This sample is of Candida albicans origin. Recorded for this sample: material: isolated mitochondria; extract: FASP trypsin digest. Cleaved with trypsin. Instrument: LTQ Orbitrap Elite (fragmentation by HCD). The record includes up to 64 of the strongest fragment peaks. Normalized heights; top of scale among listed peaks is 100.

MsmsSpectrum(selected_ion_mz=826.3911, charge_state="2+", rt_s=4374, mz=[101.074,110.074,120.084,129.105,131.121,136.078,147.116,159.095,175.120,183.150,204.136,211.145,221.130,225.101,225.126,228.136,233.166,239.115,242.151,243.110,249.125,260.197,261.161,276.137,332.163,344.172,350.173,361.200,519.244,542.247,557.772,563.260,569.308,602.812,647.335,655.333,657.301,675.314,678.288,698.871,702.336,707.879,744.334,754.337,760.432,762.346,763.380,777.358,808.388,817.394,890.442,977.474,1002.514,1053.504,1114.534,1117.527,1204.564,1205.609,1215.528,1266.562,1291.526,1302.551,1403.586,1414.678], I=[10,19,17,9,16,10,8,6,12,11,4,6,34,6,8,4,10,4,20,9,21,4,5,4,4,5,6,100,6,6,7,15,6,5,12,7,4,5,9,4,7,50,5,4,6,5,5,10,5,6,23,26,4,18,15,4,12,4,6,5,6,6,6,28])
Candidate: TFTSTHSLVDSDWR
Chance of being right: 99%
Also possible: nothing close
PTMs: none | Molecular formula: C72H106N20O25 | Calculated mass: 1650.7638 Da | Bonds covered: 10 of 13 | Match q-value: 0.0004 | Precursor neutral mass: 1650.768 Da | Order taken from the database: T1-F2, S4-T5, S11-D12
Labelled peaks:
110.074	imm(H)
120.084	imm(F)
159.095	imm(W)
175.120	y1
221.130	a2
225.101	HS internal
239.115	TH internal
249.125	b2
332.163	b3-18
344.172	y2-17
350.173	b3
361.200	y2
557.772	y9^2
563.260	y4
657.301	b6-18
675.314	b6
678.288	y5
702.336	y12^2
744.334	b7-18
762.346	b7
777.358	y6
817.394	prec-18^2
890.442	y7
977.474	y8
1114.534	y9